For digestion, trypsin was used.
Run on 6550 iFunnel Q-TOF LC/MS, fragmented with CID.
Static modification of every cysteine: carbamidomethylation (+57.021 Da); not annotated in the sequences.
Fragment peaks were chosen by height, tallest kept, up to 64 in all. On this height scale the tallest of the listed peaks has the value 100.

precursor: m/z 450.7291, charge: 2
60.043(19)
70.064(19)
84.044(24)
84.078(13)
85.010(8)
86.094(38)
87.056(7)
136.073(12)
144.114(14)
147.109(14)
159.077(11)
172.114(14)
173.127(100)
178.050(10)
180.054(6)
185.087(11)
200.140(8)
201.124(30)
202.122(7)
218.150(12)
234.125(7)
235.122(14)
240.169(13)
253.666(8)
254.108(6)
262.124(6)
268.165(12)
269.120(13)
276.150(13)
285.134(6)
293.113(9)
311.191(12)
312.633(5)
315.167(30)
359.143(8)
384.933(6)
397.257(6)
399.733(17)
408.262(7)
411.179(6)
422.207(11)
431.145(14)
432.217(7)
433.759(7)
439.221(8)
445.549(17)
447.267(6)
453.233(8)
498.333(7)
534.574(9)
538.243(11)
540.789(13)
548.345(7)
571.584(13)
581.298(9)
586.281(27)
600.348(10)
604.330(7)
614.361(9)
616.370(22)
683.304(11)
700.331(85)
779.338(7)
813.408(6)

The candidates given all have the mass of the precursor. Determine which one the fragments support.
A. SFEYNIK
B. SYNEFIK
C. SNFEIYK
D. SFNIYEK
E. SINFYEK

Result: E, SINFYEK. b and y ions matched: 1 for A, 1 for B, 1 for C, 3 for D and 7 for E.

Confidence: 0.98
Fragment ions: 276.150 = y2 +EK | 439.221 = y3 +Y | 586.281 = y4 +F | 700.331 = y5 +N | 813.408 = y6 +I | 201.124 = b2 +SI | 315.167 = b3 +N | 285.134 = y4-17^2+ | 683.304 = y5-17 | 173.127 = a2 | 293.113 = internal-YE | 84.044 = immonium E-18 | 86.094 = immonium L/I | 87.056 = immonium N | 136.073 = immonium Y